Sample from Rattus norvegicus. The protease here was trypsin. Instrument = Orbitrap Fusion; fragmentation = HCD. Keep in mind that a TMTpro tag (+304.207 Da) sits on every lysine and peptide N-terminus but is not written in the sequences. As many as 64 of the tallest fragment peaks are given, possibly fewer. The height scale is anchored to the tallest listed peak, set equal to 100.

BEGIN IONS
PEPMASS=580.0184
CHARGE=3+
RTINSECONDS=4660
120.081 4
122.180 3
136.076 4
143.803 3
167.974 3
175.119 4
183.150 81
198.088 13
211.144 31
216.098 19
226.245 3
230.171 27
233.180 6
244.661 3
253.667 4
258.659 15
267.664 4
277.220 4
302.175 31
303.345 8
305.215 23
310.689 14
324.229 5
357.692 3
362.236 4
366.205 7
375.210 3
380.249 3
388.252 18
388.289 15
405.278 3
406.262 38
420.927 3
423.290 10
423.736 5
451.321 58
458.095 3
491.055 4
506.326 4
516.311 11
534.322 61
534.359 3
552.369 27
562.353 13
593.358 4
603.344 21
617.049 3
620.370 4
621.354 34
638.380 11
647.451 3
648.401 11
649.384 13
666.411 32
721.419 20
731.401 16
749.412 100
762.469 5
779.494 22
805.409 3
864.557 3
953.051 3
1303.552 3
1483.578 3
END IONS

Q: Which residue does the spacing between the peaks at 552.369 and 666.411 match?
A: Spacing 114.042 -> asparagine (N), residue mass 114.043.

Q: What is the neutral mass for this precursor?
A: Applying (m/z − 1.00728) × 3 yields 1737.033 Da.

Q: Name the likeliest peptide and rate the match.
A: TQSQPILNTK (99%)

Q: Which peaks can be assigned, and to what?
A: 749.412 b4 | 183.150 internal-PI-CO | 534.322 b2 | 451.321 y1 | 406.262 b1 | 621.354 b3 | 666.411 y3 | 211.144 internal-PI | 552.369 y2 | 305.215 intact tag | 779.494 y4 | 603.344 b3-H2O | 721.419 a4 | 216.098 internal-QS | 731.401 b4-H2O | 649.384 y3-NH3 | 198.088 internal-QS-H2O | 648.401 y3-H2O | 516.311 b2-H2O | 762.469 y4-NH3 | 324.229 internal-PIL | 593.358 a3 | 506.326 a2 | 534.359 y2-H2O

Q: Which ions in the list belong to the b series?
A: b1, b2, b3 and b4.